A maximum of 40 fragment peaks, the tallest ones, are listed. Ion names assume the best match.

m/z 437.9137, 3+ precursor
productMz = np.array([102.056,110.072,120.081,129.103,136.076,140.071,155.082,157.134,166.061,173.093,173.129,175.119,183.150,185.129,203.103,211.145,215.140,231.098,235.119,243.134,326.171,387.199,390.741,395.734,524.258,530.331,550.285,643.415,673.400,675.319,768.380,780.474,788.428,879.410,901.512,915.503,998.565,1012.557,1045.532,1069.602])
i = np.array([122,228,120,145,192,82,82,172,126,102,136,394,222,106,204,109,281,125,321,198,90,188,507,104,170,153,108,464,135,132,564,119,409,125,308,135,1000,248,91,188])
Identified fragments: immonium E at 102.056, y1 at 175.119, int(PL-28) at 183.150, int(PL) at 211.145, a2 at 215.140, b2 at 243.134, int(PLD) at 326.171, y5 at 673.400, b7 at 768.380, y6 at 788.428, b8-17 at 879.410, y7 at 901.512, y8 at 998.565, y9 at 1069.602
First choice: IEAPLDEQLKR
How sure: 99%
Modifications: none; Elemental formula: C57H98N16O19; Calculated mass: 1310.7194 Da; Mass error: -0.1 ppm; Bonds covered: 7 of 10; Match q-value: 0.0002; Precursor neutral mass: 1310.719 Da; Residues the ladder does not order: I1-E2, Q8-K10

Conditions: organism=Enterobacter cloacae. Digestion protease: trypsin. Instrument = Q Exactive Plus. The peak lists were processed by MaxQuant, which moves fragments of known charge to their 1+ m/z.